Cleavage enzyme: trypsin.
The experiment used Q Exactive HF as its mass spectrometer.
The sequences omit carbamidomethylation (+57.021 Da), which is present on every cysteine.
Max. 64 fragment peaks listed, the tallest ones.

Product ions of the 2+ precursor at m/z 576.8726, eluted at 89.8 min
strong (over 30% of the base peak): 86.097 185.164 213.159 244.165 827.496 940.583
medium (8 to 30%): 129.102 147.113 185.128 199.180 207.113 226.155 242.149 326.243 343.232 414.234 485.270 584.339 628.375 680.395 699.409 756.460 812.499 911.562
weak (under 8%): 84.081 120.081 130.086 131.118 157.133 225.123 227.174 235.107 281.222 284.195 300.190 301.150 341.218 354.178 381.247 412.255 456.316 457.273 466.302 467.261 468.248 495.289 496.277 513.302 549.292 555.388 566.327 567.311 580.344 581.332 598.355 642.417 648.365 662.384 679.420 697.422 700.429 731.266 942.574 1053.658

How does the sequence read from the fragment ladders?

The neutral mass calculated from the precursor m/z 576.8726 and charge 2+ is 1151.731 Da.

y series, C-terminal residue first, counted from water plus a proton (19.018):
y1 147.113: +128.095 = K
y2 244.165: +97.052 = P
y3 343.232: +99.067 = V
y4 456.316: +113.084 = L/I
y5 555.388: +99.072 = V
y6 642.417: +87.029 = S
y7 756.460: +114.043 = N
y8 827.496: +71.036 = A
y9 940.583: +113.087 = L/I
y10 1053.658: +113.075 = L/I
From the final y ion to the whole peptide (MH+): 99.08 = V

b ions, from the N-terminus, starting at a proton (1.007):
b2 213.159: +212.152 = a gap consistent with L/I + V
b3 326.243: +113.084 = L/I
b? 598.355: +272.112 = a gap of unknown composition
b? 697.422: +99.067 = V

The peptide comes out as VLLANSVLVPK, calculated mass 1151.728 Da. The steps do not tell L from I, so the letters chosen there are not shown by the ladders.

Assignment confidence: 0.99
Identified fragments:
84.081: imm K-NH3
86.097: imm L/I
129.102: y1-H2O
130.086: y1-NH3
147.113: y1
157.133: int. LA-CO
185.128: int. LA
185.164: a2
199.180: int. LL-CO
213.159: b2
226.155: y2-H2O
227.174: int. LL
244.165: y2
300.190: int. SVL
301.150: int. NSV
326.243: b3
343.232: y3
412.255: int. LLAN
414.234: int. NSVL
456.316: y4
555.388: y5
580.344: b6-H2O
581.332: b6-NH3
598.355: b6
642.417: y6
680.395: b7-NH3
697.422: b7
756.460: y7
827.496: y8
940.583: y9
1053.658: y10